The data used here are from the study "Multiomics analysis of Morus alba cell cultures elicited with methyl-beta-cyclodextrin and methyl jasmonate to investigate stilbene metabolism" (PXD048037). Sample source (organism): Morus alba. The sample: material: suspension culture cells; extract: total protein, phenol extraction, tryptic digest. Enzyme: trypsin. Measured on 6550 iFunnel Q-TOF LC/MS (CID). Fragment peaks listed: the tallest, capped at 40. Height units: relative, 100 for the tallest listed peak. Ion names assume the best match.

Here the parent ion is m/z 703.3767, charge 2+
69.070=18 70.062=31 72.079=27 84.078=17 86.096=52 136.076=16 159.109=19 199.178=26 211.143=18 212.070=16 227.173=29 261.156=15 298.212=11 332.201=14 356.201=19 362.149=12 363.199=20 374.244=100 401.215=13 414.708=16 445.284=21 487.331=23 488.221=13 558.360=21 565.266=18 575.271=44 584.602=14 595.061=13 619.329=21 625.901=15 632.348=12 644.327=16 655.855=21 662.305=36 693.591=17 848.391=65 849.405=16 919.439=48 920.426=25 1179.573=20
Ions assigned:
| m/z | ion |
|---|---|
| 363.199 | y3 |
| 575.271 | y5 |
| 662.305 | y6 |
| 848.391 | y7 |
| 919.439 | y8 |
| 1179.573 | y10 |
| 227.173 | b2 |
| 374.244 | b3 |
| 487.331 | b4 |
| 558.360 | b5 |
| 199.178 | a2 |
| 70.062 | imm(P) |
| 86.096 | imm(L/I) |
Top hit: IIFIAWSPDTSR
Probability: 0.99
Molecular formula: C66H100N16O18 | Explained intensity: 53% | Cleavages seen: 7 of 11 | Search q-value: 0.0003 | Residues whose order the peaks leave open: P8-D9, T10-R12